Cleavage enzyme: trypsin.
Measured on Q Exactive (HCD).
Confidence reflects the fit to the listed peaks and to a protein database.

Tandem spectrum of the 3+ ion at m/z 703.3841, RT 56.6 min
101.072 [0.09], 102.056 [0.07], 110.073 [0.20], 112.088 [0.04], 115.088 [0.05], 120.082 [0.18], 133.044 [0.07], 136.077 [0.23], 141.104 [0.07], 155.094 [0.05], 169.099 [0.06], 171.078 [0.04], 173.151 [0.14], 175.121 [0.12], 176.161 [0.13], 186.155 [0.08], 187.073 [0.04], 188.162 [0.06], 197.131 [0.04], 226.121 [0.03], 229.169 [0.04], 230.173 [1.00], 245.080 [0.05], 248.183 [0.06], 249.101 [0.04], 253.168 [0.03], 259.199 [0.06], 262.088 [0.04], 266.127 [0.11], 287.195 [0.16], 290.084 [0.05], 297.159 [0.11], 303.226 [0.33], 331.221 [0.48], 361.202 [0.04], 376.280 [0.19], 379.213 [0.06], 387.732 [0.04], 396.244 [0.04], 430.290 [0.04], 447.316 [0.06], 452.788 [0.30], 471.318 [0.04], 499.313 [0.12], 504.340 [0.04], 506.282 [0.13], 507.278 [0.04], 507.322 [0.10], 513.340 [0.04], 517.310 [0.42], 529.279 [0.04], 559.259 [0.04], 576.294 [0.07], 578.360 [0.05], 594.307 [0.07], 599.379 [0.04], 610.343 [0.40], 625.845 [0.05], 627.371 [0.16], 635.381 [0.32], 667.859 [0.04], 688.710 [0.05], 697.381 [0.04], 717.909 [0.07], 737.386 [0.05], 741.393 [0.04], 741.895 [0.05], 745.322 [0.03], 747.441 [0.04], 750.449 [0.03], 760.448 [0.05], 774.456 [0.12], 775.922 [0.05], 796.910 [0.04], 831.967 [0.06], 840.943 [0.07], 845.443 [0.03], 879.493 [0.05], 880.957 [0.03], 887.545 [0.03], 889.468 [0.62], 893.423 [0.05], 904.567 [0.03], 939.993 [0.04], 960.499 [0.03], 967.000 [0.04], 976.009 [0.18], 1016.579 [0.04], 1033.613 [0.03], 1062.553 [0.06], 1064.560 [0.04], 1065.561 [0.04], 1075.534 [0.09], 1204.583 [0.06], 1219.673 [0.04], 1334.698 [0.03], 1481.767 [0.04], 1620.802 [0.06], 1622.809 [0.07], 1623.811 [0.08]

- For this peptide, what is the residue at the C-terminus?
  Lysine, K.

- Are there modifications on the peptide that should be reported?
  Yes, record a TMT 6/10/11-plex tag on the N-terminus and a TMT 6/10/11-plex tag on K15.

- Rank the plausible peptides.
  [+229.1629]-TPAQFDADELRGAMK[+229.1629], 0.99

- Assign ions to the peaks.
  [(101.072, "imm. Q"), (102.056, "imm. E"), (112.088, "imm. R-NH3"), (120.082, "imm. F"), (141.104, "int. PA-CO"), (169.099, "int. PA"), (187.073, "int. DA"), (230.173, "whole tag"), (245.080, "int. DE"), (297.159, "int. PAQ"), (303.226, "a1"), (331.221, "b1"), (376.280, "y1"), (387.732, "y5-NH3(2+)"), (396.244, "y5(2+)"), (452.788, "y6(2+)"), (471.318, "a3"), (499.313, "b3"), (507.322, "y2"), (517.310, "y7(2+)"), (559.259, "int. PAQFD"), (578.360, "y3"), (599.379, "a4"), (610.343, "y9(2+)"), (627.371, "b4"), (635.381, "y4"), (667.859, "y10(2+)"), (697.381, "precursor-H2O(3+)"), (737.386, "b11(2+)"), (741.393, "y11(2+)"), (741.895, "y11(2+) M+1"), (774.456, "y5-NH3"), (796.910, "y12-NH3(2+)"), (840.943, "y13(2+)"), (880.957, "y14-NH3(2+)"), (887.545, "y6-NH3"), (889.468, "b6"), (904.567, "y6"), (960.499, "b7"), (1016.579, "y7-NH3"), (1033.613, "y7"), (1075.534, "b8"), (1204.583, "b9"), (1219.673, "y9"), (1334.698, "y10"), (1481.767, "y11")]

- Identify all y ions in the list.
  y1, y2, y3, y4, y5, y6, y7, y9, y10, y11 and y13.

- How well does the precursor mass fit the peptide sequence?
  Error +7.9 ppm vs. calculated m/z 703.3785.

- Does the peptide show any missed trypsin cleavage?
  It contains 1, located after R11.